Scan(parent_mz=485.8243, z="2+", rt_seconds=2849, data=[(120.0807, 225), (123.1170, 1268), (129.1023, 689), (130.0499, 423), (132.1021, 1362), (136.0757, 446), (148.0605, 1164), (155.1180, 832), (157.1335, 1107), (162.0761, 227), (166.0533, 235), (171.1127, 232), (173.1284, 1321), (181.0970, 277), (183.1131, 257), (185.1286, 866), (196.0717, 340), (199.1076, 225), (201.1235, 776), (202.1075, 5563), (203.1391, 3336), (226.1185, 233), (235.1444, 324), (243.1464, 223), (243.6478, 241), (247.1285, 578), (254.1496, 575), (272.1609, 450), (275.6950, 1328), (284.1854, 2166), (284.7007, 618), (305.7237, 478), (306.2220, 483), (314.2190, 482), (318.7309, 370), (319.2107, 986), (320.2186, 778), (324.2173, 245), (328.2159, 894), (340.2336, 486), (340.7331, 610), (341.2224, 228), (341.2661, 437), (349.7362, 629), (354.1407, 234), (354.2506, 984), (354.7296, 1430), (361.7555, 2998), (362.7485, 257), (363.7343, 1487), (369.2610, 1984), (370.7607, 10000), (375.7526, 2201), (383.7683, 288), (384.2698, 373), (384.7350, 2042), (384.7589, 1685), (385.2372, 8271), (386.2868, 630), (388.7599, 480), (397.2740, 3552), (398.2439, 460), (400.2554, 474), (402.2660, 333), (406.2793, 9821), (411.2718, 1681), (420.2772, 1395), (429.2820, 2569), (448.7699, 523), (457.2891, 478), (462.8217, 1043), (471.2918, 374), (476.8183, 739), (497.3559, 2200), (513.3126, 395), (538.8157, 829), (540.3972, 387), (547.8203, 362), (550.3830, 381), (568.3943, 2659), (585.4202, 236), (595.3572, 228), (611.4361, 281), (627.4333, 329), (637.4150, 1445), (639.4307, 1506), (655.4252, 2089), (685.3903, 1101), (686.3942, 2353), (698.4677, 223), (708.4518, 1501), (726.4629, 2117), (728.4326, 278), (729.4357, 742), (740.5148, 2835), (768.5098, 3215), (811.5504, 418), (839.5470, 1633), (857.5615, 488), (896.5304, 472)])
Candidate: RVIKASIAI (99%)
Mods: none | Chemical formula: C44H83N13O11 | Calculated mass: 969.6335 Da | Bonds covered: 6 of 8 | Protein match: Zinc finger CCHC-type and RNA-binding motif-containing protein 1 (ZCRB1, Q8TBF4) | Position in protein: 79-87 | Protein's organism: Homo sapiens
Fragment assignments:
mz,ion
132.1021,y1
203.1391,y2
369.2610,b3
497.3559,b4
568.3943,b5
284.7007,b5²⁺
655.4252,b6
328.2159,b6²⁺
768.5098,b7
384.7589,b7²⁺
839.5470,b8
420.2772,b8²⁺
185.1286,y2-H2O
550.3830,b5-H2O
275.6950,b5-H2O²⁺
637.4150,b6-H2O
319.2107,b6-H2O²⁺
375.7526,b7-H2O²⁺
411.2718,b8-H2O²⁺
341.2661,a3
540.3972,a5
627.4333,a6
740.5148,a7
811.5504,a8
476.8183,p-H2O²⁺
254.1496,int ASI-H2O
272.1609,int ASI
400.2554,int IKAS

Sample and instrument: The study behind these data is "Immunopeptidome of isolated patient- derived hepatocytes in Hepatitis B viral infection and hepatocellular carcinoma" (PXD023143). Species of origin: Homo sapiens. Recorded for this sample: extract: HLA-I bound peptides (immunoprecipitation). The samples were not digested with a protease. MS instrument: Orbitrap Fusion Lumos | fragmentation: HCD.